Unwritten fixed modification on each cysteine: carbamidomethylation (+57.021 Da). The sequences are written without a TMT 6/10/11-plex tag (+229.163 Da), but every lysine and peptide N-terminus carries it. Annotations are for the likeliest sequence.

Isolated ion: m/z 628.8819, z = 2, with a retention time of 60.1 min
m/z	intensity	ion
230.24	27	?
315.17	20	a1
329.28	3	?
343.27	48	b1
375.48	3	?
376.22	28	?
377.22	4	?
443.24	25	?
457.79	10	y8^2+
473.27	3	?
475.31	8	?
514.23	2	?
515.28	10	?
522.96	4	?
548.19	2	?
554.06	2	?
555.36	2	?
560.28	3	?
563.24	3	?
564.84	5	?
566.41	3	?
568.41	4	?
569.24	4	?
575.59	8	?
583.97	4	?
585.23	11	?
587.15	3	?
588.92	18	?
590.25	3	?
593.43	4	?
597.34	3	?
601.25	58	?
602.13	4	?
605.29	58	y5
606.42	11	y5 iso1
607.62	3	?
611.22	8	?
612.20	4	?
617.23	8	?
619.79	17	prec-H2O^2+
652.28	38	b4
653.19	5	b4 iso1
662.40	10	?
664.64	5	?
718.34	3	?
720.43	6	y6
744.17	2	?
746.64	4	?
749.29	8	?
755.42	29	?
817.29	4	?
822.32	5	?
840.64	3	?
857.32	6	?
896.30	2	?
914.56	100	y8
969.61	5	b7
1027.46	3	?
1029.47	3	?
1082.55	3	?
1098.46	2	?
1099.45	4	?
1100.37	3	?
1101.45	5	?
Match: LPPDGLFLR
Estimated probability: 99%
Other possibilities: nothing close
Chemical formula: C57[13C]4H98N13[15N]O14
Calculated mass: 1255.7491 Da
Precursor mass error: +0.1 ppm
Intensity explained: 45%
Bond coverage: 4 of 8
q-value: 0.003
Protein match: Leucine-rich repeat and fibronectin type III domain-containing protein 1 (LRFN1, Q9P244)
Position in protein: 225-233

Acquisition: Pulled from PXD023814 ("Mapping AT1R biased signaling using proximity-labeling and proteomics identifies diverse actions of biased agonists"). Sample organism: Homo sapiens. Recorded for this sample: material: cells (streptavidin-enriched proximity-labeled proteins); genotype: doxycycline-inducible AT1R-APEX overexpression; extract: biotin-streptavidin enrichment; method: TMT multiplexed labeling, Orbitrap. Proteins were subjected to digestion with trypsin. The fragments were produced by CID. Fragment masses are of low resolution, good to about 0.5 m/z.